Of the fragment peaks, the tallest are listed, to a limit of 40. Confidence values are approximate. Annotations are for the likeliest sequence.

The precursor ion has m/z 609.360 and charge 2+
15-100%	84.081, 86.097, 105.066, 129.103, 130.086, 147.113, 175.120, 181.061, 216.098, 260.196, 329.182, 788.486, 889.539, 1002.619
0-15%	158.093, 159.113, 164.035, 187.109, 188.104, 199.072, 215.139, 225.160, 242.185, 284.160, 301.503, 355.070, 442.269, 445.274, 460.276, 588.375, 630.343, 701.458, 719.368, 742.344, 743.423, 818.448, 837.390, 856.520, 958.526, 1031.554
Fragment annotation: 84.081 [imm. K-NH3], 86.097 [imm. L/I], 129.103 [y1-H2O], 130.086 [y1-NH3], 147.113 [y1], 188.104 [a2], 199.072 [b2-NH3], 215.139 [int. LT], 216.098 [b2], 242.185 [y2-H2O], 260.196 [y2], 329.182 [b3], 442.269 [y4-H2O], 445.274 [y8^2+], 460.276 [y4], 588.375 [y5], 630.343 [b6], 701.458 [y6], 788.486 [y7], 889.539 [y8], 958.526 [b9], 1002.619 [y9]
Candidate sequences: {"SQLTSLKAELK": "secure, 99%"}
Intensity explained: 68% | Bond coverage: 8 of 10 | Observed mass: 1216.705 Da

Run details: Derived from Streptomyces peucetius subsp. caesius. Digestion of the proteins employed trypsin. The instrument in this experiment was Q Exactive HF; ions were fragmented by HCD.